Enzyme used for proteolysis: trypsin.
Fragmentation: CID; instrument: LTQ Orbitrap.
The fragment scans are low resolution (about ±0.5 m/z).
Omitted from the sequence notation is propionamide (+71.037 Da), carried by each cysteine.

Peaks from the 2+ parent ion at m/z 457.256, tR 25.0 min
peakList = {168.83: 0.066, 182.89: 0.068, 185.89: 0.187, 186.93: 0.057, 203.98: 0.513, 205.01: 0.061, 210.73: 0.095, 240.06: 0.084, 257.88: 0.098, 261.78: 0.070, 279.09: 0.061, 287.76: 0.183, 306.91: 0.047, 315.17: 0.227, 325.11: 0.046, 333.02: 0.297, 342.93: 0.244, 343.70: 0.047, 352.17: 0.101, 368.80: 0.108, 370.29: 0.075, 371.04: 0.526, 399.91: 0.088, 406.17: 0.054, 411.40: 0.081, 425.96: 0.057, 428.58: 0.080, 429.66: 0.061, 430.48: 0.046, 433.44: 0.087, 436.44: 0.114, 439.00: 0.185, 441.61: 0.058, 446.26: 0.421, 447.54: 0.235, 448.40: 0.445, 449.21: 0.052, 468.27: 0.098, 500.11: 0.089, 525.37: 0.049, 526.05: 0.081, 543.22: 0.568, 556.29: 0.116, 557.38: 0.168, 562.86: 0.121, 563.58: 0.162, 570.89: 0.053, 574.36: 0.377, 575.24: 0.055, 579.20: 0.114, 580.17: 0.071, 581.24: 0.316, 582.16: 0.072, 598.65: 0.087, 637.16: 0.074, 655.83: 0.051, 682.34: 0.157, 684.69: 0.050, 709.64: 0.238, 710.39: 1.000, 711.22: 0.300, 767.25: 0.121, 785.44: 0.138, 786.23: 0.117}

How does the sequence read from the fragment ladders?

The precursor ion (m/z 457.256, charge 2+) has a neutral mass of 912.497 Da.

We read the y series from the C-terminus, starting from water plus a proton (19.018):
y2 203.98: +184.96 = a gap consistent with A + N, or G + K/Q
y3 333.02: +129.04 = E
y4 446.26: +113.24 = L/I
y5 574.36: +128.10 = K/Q
How far from the last y ion to MH+? 339.14 = a gap, not read here

From the N-terminus, the b series, with one proton (1.007) as its origin:
b? 468.27: +467.26 = a gap, not read here
b? 581.24: +112.97 = L/I
b? 710.39: +129.15 = E
b? 767.25: +56.86 = G
Delta mass, final b ion to full peptide (MH+ minus water): 128.24 = K/Q

Combined: (339.14 Da)(K/Q)LEG(K/Q). These steps give only the mass of each gap. Any L could be I.

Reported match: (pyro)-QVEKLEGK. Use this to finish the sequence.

Gap 339.14 -> (pyro)-QVE (339.143)
Total: 912.492 Da calculated, 912.497 Da from the precursor.

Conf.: 90%
Fragment annotation:
| m/z | ion |
|---|---|
| 182.89 | a2 |
| 203.98 | y2 |
| 287.76 | y5^2+ |
| 315.17 | y3-H2O |
| 333.02 | y3 |
| 352.17 | y6^2+ |
| 446.26 | y4 |
| 448.40 | precursor-H2O^2+ |
| 468.27 | b4 |
| 556.29 | y5-H2O |
| 574.36 | y5 |
| 575.24 | y5 iso1 |
| 581.24 | b5 |
| 582.16 | b5 iso1 |
| 710.39 | b6 |
| 711.22 | b6 iso1 |
| 767.25 | b7 |